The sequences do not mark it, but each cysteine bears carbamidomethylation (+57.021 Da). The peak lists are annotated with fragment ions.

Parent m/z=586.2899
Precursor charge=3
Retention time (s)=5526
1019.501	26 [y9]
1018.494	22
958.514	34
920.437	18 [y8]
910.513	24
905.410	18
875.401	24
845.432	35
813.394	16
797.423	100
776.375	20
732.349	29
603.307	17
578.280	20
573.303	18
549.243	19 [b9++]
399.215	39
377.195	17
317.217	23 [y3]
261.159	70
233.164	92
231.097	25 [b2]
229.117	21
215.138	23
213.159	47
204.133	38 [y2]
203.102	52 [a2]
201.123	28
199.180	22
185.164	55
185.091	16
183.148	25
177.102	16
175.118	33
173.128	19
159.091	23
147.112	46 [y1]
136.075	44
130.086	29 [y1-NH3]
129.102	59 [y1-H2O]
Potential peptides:
#1 TEEQHLVEMEDVLGK [0.90]
Molecular formula: C74H121N19O28S
Mass error: +7.4 ppm
Backbone bonds with an ion: 7 of 14
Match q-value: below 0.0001
Protein match: CAP-Gly domain containing linker protein 1 (CLIP1, A0A671VVG4)
Protein positions: 700-714
Observed mass: 1755.848 Da
Stretches of unproven order: T1-E2, E3-L6, E8-M9, E10-V12

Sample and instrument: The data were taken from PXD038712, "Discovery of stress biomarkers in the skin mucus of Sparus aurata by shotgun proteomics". organism=Sparus aurata. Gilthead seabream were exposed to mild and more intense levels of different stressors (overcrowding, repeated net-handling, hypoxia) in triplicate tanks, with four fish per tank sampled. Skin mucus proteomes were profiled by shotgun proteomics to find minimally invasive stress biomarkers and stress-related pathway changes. Conditions of this sample: material: skin mucus; treatment: hypoxia. Protein cleavage by trypsin. Acquired on Q Exactive.